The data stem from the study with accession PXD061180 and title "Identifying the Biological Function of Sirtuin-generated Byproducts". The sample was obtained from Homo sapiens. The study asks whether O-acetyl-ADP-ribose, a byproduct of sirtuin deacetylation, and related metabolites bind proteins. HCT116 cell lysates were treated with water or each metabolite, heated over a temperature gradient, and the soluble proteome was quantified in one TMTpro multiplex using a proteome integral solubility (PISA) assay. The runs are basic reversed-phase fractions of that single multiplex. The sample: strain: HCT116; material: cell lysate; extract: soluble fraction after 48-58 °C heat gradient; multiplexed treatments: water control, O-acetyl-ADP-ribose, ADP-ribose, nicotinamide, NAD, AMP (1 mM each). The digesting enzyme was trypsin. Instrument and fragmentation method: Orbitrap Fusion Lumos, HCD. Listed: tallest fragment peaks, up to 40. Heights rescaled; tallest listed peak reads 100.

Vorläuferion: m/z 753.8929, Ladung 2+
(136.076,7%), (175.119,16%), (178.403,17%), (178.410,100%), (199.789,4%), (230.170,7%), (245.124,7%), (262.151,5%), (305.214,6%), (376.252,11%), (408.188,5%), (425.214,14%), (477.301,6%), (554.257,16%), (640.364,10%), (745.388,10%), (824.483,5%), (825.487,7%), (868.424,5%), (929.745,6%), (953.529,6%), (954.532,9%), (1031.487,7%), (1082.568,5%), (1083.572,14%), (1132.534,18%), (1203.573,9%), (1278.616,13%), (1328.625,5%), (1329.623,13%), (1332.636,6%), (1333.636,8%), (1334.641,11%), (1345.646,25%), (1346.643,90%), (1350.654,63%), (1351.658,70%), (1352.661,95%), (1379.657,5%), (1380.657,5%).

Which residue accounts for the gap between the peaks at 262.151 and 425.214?
Gap 163.063: tyrosine (Y), residue mass 163.063.

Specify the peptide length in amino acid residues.
Its length is 10 residues.

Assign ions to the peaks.
136.076,immonium Y
175.119,y1
245.124,y2-NH3
262.151,y2
305.214,whole tag
376.252,b1
408.188,y3-NH3
425.214,y3
477.301,b2
554.257,y4
640.364,b3
824.483,b5
953.529,b6
1082.568,b7

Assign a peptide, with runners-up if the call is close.
  [TMTpro]-ATYIAEEYSR [0.99]

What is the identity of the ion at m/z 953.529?
The ion b6 accounts for m/z 953.529: the first 6 residues (ATYIAE), charge 1+.

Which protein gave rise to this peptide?
DNA replication licensing factor MCM3 (MCM3, P25205), residues 587 to 596.